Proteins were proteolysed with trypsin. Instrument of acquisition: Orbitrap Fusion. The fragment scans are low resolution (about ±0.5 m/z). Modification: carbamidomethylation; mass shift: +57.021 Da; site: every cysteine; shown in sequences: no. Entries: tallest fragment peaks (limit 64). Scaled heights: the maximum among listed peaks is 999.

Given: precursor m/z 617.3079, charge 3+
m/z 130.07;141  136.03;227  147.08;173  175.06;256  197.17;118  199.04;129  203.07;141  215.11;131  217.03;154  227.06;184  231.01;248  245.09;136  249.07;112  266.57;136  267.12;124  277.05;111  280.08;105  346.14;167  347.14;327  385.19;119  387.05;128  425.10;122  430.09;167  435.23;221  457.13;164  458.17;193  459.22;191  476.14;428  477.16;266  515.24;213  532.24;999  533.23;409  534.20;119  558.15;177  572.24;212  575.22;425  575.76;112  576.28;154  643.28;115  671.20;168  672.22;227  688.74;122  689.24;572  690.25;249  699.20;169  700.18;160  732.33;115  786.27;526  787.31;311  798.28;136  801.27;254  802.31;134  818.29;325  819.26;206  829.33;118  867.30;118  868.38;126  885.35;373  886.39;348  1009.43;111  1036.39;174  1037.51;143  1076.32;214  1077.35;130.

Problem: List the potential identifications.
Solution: TFAHTLDVFENVETAR (confident, 99%)

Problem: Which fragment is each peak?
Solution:
175.06  y1+
347.14  y3+
476.14  y4+
575.22  y5+
689.24  y6+
818.29  y7+
249.07  b2+
457.13  b4+
558.15  b5+
786.27  b7+
885.35  b8+
458.17  y4-H2O+
672.22  y6-NH3+
231.01  b2-H2O+
867.30  b8-H2O+
572.24  b10-H2O++
829.33  b15-H2O++
643.28  a6+
671.20  b6+ or y6-H2O+
801.27  y14++ or y7-NH3+
690.25  y6+ 13C
787.31  b7+ 13C
819.26  y7+ 13C

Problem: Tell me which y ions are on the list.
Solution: y1, y3, y4, y5, y6 and y7.

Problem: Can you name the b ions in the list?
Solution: b2, b4, b5, b7 and b8.